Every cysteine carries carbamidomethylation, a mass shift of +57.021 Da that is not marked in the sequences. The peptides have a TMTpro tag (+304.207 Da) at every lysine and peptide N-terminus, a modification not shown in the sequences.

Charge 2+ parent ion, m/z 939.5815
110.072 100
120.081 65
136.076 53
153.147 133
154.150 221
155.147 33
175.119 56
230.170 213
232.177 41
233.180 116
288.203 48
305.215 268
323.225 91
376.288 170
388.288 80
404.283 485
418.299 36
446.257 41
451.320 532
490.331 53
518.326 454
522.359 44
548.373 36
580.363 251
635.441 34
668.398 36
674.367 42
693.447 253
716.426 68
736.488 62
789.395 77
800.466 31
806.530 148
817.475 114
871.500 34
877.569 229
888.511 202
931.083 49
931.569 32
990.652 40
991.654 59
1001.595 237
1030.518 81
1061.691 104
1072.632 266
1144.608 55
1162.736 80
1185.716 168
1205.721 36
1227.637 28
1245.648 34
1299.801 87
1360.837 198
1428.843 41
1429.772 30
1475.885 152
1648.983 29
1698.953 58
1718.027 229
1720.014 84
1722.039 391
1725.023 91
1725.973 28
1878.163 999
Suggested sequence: M[+31.9898]TKALLEK, 0.90
PTMs: dioxidation on M1
Elemental formula: C65[13C]21H151N13[15N]6O23S
Theoretical neutral mass: 1877.1478 Da
Precursor mass error: +0.4 ppm
Backbone bonds with an ion: 5 of 7
Protein match: Mitochondrial import receptor subunit TOM34 (TOMM34, A0A9F2KVH4)
Protein's organism: Python bivittatus
Fragment annotation: intact tag 305.215, y1 451.320, y2 580.363, y3 693.447, y4 806.530, y5 877.569, b3 1001.595, b4 1072.632, b5 1185.716, prec 1878.163

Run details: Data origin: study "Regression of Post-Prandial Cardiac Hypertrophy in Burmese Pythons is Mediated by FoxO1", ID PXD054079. The biological material was derived from Python bivittatus. The sample: material: heart ventricle tissue; mixed: pooled feeding timepoints (TMT multiplex). Proteolysis was carried out with trypsin. Instrument: Q Exactive HF-X. These are deconvoluted peaks, so an ion of higher charge, the precursor included, can appear at its 1+ m/z.